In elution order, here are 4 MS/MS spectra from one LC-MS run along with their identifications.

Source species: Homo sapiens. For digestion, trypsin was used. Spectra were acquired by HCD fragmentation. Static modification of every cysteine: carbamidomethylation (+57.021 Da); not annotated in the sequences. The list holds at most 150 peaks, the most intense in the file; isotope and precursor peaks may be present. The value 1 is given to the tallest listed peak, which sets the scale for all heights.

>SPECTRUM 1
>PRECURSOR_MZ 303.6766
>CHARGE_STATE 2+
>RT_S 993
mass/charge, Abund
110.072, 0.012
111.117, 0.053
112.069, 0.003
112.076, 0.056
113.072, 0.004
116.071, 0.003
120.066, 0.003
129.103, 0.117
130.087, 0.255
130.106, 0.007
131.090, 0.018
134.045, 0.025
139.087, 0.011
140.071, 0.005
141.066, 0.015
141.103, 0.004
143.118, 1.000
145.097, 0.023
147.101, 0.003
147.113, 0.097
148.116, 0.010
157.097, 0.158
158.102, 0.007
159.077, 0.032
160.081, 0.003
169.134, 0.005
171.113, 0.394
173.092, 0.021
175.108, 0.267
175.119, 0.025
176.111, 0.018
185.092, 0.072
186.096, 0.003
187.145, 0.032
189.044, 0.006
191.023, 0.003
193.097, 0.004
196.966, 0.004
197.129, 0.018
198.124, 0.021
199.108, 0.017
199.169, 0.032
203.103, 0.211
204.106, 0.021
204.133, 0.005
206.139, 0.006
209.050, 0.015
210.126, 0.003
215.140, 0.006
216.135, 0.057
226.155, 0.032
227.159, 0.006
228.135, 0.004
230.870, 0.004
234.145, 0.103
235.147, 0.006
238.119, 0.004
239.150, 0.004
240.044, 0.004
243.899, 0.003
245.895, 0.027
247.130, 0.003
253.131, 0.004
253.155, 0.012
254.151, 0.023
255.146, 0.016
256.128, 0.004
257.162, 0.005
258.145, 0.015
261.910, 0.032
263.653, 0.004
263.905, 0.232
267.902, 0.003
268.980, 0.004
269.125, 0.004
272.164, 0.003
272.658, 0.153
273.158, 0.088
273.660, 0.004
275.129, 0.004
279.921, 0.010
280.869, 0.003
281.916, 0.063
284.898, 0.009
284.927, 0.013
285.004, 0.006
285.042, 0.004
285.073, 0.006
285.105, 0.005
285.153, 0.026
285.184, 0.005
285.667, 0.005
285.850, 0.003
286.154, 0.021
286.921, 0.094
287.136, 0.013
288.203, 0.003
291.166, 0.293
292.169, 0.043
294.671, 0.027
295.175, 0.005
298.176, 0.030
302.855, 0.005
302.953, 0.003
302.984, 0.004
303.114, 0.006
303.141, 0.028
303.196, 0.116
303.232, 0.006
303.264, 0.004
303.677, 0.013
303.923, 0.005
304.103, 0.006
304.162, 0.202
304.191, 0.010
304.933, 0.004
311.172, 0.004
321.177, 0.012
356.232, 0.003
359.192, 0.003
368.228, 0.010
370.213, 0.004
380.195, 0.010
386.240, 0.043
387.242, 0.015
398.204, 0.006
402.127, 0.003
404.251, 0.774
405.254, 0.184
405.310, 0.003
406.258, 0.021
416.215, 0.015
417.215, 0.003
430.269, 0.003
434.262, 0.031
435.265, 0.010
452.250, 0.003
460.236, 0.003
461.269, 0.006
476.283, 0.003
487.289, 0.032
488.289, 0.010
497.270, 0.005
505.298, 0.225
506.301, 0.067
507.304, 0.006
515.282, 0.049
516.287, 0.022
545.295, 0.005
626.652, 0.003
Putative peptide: TTLGSK, probability 90%; or TTIGSK, probability 10%
The I/L forms fit the peaks equally well.
Bond coverage: 5 of 5
Peak annotations (first sequence): 129.10 (y1-H2O), 130.09 (y1-NH3), 130.11 (y1-H2O isotope), 131.09 (y1-NH3 isotope), 143.12 (int LG-CO), 147.11 (y1), 148.12 (y1 isotope), 171.11 (int LG), 175.11 (a2), 176.11 (a2 isotope), 185.09 (b2-H2O), 186.10 (b2-H2O isotope), 187.15 (int TL-CO), 197.13 (int TL-H2O), 203.10 (b2), 204.11 (b2 isotope), 215.14 (int TL), 216.14 (y2-H2O), 234.15 (y2), 235.15 (y2 isotope), 253.16 (y5^2+), 258.15 (int LGS), 273.16 (y3-H2O), 291.17 (y3), 292.17 (y3 isotope), 294.67 (precursor-H2O^2+), 295.18 (precursor-H2O^2+ isotope), 298.18 (b3-H2O), 303.68 (precursor^2+), 359.19 (int TLGS), 386.24 (y4-H2O), 387.24 (y4-H2O isotope), 404.25 (y4), 405.25 (y4 isotope), 406.26 (y4 2nd isotope), 460.24 (b5), 487.29 (y5-H2O), 488.29 (y5-H2O isotope), 505.30 (y5), 506.30 (y5 isotope), 507.30 (y5 2nd isotope)

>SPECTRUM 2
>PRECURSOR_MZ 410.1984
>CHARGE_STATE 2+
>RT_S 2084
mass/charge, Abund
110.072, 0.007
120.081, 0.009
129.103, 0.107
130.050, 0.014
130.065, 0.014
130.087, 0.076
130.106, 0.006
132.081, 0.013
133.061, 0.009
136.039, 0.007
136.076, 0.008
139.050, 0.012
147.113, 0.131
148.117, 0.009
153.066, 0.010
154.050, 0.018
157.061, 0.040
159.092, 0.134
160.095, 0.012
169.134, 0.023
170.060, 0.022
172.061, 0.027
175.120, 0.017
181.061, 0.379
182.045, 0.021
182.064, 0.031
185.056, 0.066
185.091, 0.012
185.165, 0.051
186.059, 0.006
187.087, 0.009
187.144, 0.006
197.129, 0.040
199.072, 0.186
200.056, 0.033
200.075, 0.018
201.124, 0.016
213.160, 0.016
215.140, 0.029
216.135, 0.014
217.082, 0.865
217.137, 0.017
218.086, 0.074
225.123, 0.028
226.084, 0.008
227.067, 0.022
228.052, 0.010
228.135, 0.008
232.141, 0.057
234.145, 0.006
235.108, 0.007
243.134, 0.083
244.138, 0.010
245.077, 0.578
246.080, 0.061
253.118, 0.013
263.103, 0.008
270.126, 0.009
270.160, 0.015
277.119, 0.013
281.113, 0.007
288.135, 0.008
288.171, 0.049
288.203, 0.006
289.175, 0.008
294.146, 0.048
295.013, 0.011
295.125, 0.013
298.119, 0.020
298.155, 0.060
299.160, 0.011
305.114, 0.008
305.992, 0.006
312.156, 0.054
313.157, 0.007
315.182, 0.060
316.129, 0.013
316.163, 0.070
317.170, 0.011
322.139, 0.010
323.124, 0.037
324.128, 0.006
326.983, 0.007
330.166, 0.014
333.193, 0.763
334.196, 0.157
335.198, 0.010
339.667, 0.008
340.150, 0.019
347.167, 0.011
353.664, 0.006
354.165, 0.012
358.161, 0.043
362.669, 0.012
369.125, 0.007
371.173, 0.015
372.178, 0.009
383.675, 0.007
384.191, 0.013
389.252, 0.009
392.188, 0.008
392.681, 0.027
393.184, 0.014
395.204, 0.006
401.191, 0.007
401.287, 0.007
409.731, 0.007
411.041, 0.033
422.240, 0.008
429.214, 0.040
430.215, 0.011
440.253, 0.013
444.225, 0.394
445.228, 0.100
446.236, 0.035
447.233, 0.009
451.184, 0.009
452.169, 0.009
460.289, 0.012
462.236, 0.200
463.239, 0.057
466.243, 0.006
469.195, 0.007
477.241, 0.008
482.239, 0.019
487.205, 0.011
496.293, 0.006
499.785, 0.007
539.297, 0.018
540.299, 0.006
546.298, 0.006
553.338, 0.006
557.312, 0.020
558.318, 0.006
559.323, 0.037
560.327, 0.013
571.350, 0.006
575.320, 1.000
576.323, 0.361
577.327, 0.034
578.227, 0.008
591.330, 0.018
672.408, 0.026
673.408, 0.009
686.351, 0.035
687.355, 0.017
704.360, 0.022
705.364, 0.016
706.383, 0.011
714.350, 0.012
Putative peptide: DELEWK, probability 98%
Bond coverage: 5 of 5
Peak annotations: 129.10 (y1-H2O), 130.09 (y1-NH3), 147.11 (y1), 148.12 (y1 isotope), 159.09 (immonium W), 160.10 (immonium W isotope), 215.14 (int EL-CO), 217.08 (a2), 218.09 (a2 isotope), 225.12 (int EL-H2O), 227.07 (b2-H2O), 243.13 (int EL), 244.14 (int EL isotope), 245.08 (b2), 246.08 (b2 isotope), 288.14 (int EW-CO), 298.12 (int EW-H2O), 315.18 (y2-H2O), 316.13 (int EW), 316.16 (y2-NH3), 317.17 (y2-NH3 isotope), 330.17 (a3), 333.19 (y2), 334.20 (y2 isotope), 335.20 (y2 2nd isotope), 340.15 (b3-H2O), 354.17 (int ELE-H2O), 358.16 (b3), 372.18 (int ELE), 401.19 (precursor-H2O^2+), 429.21 (int LEW), 430.22 (int LEW isotope), 444.23 (y3-H2O), 445.23 (y3-H2O isotope), 462.24 (y3), 463.24 (y3 isotope), 469.20 (b4-H2O), 487.21 (b4), 557.31 (y4-H2O), 558.32 (y4-H2O isotope), 575.32 (y4), 576.32 (y4 isotope), 577.33 (y4 2nd isotope), 686.35 (y5-H2O), 687.36 (y5-H2O isotope), 704.36 (y5), 705.36 (y5 isotope)

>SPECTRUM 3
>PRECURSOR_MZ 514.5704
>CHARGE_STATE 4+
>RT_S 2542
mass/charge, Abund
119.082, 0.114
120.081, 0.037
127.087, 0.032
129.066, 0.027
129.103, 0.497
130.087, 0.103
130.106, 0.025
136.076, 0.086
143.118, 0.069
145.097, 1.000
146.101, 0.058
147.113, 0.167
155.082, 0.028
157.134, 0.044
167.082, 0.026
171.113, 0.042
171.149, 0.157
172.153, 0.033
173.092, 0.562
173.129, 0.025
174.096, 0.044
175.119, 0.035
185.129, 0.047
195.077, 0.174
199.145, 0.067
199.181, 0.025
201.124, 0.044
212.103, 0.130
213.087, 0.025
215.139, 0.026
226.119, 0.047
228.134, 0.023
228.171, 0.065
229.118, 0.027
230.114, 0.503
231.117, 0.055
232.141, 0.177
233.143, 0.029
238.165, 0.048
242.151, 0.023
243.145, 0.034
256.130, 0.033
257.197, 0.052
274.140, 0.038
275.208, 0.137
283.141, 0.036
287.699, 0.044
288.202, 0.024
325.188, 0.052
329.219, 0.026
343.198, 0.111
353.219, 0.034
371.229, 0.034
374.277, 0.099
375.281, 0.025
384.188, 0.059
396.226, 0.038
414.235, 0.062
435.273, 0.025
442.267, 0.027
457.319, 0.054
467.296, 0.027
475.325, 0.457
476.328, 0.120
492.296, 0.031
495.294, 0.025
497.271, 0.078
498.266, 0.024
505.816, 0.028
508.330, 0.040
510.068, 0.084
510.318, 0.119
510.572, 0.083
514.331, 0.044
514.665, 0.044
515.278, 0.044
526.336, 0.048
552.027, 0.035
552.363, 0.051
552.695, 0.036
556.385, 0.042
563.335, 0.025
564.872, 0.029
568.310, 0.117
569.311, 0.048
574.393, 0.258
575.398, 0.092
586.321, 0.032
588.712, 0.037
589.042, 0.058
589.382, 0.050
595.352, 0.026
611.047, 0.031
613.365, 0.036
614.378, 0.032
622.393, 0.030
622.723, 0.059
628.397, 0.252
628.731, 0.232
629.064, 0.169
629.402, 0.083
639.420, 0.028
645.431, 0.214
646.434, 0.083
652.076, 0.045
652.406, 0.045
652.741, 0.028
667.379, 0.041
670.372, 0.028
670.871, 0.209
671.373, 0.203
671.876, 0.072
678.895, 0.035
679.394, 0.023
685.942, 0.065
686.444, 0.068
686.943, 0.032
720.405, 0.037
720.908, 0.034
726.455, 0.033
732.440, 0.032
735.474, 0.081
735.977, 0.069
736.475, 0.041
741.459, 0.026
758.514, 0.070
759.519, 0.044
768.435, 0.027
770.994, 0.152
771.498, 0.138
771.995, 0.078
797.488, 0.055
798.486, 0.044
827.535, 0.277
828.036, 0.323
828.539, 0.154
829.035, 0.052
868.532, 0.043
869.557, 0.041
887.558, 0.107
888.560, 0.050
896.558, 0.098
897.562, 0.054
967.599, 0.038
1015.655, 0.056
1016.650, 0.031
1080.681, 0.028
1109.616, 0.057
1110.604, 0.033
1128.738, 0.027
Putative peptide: TATQLAVNKIKEIAVTVKK, probability 99%
Bond coverage: 17 of 18
Peak annotations: 129.10 (y1-H2O), 130.09 (y1-NH3), 130.11 (y1-H2O isotope), 143.12 (int AV-CO), 145.10 (a2), 146.10 (a2 isotope), 147.11 (y1), 155.08 (b2-H2O), 157.13 (int LA-CO), 171.11 (int AV), 173.09 (b2), 173.13 (int VT-CO), 174.10 (b2 isotope), 185.13 (int LA), 201.12 (int VT), 212.10 (int TQ-H2O), 228.17 (int VK), 230.11 (int TQ), 231.12 (int TQ isotope), 238.17 (y4^2+), 242.15 (int QL), 243.15 (int NK), 256.13 (b3-H2O), 257.20 (y2-H2O), 274.14 (b3), 275.21 (y2), 287.70 (y5^2+), 288.20 (y5^2+ isotope), 325.19 (int TQL-H2O), 329.22 (int TVK), 343.20 (int TQL), 353.22 (int IKE-H2O), 371.23 (int IKE), 374.28 (y3), 375.28 (y3 isotope), 384.19 (b4-H2O), 414.24 (int ATQL), 435.27 (y8-H2O^2+), 442.27 (int KEIA), 457.32 (y4-H2O), 475.33 (y4), 476.33 (y4 isotope), 497.27 (b5-H2O), 508.33 (y9^2+), 510.07 (precursor-H2O^4+), 510.32 (precursor-NH3^4+), 510.57 (precursor-NH3^4+ isotope), 552.03 (y15^3+), 552.36 (y15^3+ isotope), 552.70 (y15^3+ 2nd isotope), 556.39 (y5-H2O), 564.87 (y10^2+), 568.31 (b6-H2O), 569.31 (b6-H2O isotope), 574.39 (y5), 575.40 (y5 isotope), 586.32 (b6), 628.40 (y17^3+), 628.73 (y17^3+ isotope), 629.06 (y17^3+ 2nd isotope), 629.40 (y17^3+ 3rd isotope), 645.43 (y6), 646.43 (y6 isotope), 652.08 (y18^3+), 652.41 (y18^3+ isotope), 652.74 (y18^3+ 2nd isotope), 667.38 (b7-H2O), 685.94 (y12^2+), 686.44 (y12^2+ isotope), 686.94 (y12^2+ 2nd isotope), 732.44 (b14-H2O^2+), 735.47 (y13^2+), 735.98 (y13^2+ isotope), 736.48 (y13^2+ 2nd isotope), 758.51 (y7), 759.52 (y7 isotope), 770.99 (y14^2+), 771.50 (y14^2+ isotope), 772.00 (y14^2+ 2nd isotope), 827.54 (y15^2+), 828.04 (y15^2+ isotope), 828.54 (y15^2+ 2nd isotope), 829.04 (y15^2+ 3rd isotope), 887.56 (y8), 888.56 (y8 isotope), 1015.66 (y9), 1016.65 (y9 isotope), 1128.74 (y10)

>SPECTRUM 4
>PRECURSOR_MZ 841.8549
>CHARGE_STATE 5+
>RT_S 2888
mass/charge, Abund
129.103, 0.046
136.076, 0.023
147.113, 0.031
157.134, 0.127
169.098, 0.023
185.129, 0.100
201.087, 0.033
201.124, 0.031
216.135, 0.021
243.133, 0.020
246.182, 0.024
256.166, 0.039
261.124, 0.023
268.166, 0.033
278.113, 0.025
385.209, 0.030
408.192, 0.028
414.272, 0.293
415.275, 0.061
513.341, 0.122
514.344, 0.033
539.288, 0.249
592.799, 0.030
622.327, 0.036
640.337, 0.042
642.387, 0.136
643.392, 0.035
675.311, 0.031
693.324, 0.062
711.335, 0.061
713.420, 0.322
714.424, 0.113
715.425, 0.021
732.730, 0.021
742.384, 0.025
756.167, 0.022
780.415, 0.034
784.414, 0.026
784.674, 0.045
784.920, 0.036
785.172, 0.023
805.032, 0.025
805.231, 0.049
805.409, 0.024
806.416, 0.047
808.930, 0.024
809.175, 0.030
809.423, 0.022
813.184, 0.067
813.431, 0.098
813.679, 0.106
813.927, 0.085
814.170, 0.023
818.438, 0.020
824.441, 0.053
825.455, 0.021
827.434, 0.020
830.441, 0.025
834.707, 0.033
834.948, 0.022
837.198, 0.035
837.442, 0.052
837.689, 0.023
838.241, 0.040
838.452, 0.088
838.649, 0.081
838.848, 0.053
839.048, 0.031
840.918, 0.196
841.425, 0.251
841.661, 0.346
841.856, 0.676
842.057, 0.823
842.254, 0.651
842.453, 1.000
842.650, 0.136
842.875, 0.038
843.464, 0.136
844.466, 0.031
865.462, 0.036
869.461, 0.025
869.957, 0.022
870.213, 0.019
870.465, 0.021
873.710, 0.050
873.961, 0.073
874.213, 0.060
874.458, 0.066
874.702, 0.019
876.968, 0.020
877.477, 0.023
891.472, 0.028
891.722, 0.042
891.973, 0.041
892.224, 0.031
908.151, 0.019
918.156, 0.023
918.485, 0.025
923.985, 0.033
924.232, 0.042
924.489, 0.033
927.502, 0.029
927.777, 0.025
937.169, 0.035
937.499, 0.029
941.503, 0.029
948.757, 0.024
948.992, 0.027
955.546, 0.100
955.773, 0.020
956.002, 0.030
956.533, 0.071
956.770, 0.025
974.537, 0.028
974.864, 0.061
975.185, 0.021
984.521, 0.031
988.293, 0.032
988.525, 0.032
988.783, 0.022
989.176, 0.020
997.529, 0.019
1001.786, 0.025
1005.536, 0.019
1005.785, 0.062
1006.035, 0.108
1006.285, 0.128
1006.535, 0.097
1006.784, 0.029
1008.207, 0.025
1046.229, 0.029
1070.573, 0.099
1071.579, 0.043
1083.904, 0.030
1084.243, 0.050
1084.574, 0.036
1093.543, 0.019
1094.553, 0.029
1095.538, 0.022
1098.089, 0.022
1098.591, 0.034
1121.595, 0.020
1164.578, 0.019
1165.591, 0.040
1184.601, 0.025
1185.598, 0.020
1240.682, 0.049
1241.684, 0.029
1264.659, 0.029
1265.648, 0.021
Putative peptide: ALAENSGVKANEVISKLYAVHQEGNKNVGLDIEAEVPAVK as its M+1 isotope, probability 90%
Bond coverage: 18 of 39
Peak annotations: 129.10 (y1-H2O), 136.08 (immonium Y), 147.11 (y1), 157.13 (a2), 185.13 (b2), 246.18 (y2), 256.17 (b3), 268.17 (int VPA), 385.21 (b4), 414.27 (y4), 415.28 (y4 isotope), 513.34 (y5), 514.34 (y5 isotope), 592.80 (b12^2+), 642.39 (y6), 643.39 (y6 isotope), 713.42 (y7), 714.42 (y7 isotope), 715.43 (y7 2nd isotope), 827.43 (y23^3+), 838.24 (precursor-NH3^5+), 941.50 (b10), 955.55 (y9), 974.54 (y27^3+), 974.86 (y27^3+ isotope), 1005.54 (y19^2+), 1006.04 (y19^2+ isotope), 1006.54 (y19^2+ 2nd isotope), 1070.57 (y10), 1071.58 (y10 isotope), 1083.90 (b31^3+), 1084.24 (b31^3+ isotope), 1084.57 (b31^3+ 2nd isotope), 1098.09 (b21^2+), 1098.59 (b21^2+ isotope), 1121.60 (b32^3+), 1184.60 (b12), 1185.60 (b12 isotope), 1240.68 (y12), 1241.68 (y12 isotope)